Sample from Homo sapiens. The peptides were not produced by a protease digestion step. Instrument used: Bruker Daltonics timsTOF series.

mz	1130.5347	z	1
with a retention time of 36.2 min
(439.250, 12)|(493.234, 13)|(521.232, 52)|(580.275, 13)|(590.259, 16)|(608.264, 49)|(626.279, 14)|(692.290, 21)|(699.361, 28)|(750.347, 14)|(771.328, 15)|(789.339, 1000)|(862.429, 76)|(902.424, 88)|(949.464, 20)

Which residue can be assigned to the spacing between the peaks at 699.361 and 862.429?
The spacing comes out at 163.068. That corresponds to tyrosine (Y), residue mass 163.063.

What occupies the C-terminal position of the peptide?
That is tyrosine (Y).

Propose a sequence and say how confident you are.
1. EVIPPYYSY | 99%

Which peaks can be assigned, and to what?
{"439.250": "b(4)", "521.232": "int(PPYY)", "608.264": "int(PPYYS)", "692.290": "y(5)", "699.361": "b(6)", "771.328": "y(6)-18", "789.339": "y(6)", "862.429": "b(7)", "902.424": "y(7)", "949.464": "b(8)"}